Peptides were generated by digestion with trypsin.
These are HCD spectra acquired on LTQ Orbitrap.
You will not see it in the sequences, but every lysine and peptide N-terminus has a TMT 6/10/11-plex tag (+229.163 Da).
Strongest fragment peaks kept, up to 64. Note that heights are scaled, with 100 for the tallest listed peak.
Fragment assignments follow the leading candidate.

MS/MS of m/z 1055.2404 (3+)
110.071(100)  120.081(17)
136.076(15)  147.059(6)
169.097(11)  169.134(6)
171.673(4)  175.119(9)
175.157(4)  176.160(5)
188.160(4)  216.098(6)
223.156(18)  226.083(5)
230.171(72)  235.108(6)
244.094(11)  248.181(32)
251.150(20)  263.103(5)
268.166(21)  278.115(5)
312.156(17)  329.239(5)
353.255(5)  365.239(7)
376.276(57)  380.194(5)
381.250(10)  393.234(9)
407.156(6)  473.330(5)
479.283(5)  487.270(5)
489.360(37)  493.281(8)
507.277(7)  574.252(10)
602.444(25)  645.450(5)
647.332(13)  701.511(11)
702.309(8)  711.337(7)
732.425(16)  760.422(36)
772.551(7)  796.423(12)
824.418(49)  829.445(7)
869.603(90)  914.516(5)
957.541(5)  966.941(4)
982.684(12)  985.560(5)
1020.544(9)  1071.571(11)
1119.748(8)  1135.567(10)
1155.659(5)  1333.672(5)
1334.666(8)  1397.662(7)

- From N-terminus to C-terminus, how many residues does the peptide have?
  Length: 23 residues.

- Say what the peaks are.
  Imm-H (110.071) | Imm-F (120.081) | Imm-Y (136.076) | int PA (169.097) | int DQ-CO (216.098) | int LH-CO (223.156) | whole tag (230.171) | int DF-CO (235.108) | int DQ (244.094) | int LH (251.150) | int DF (263.103) | int GLP (268.166) | int YN (278.115) | int PVD (312.156) | a1 (365.239) | y1 (376.276) | int ELH (380.194) | int LPAV (381.250) | b1 (393.234) | int DQY (407.156) | a2 (479.283) | y2 (489.360) | b2 (507.277) | int PVDFD (574.252) | y3 (602.444) | b4-CH4SO (647.332) | y4 (701.511) | int PVDFDQ (702.309) | b4 (711.337) | b5-CH4SO (760.422) | y5 (772.551) | a5 (796.423) | b5 (824.418) | y6 (869.603) | y7 (982.684) | b7 (1020.544) | b8-CH4SO (1071.571) | y8 (1119.748) | b8 (1135.567) | b10-CH4SO (1333.672) | b10-CH4SO isotope (1334.666) | b10 (1397.662)

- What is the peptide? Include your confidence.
  * YNM[Oxidation]GLPVDFDQYNELHLPAVILK: confident

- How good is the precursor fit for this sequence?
  Calc. m/z 1055.2349, error +5.2 ppm.

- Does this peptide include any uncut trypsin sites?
  There are none.

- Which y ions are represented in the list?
  y1, y2, y3, y4, y5, y6, y7 and y8.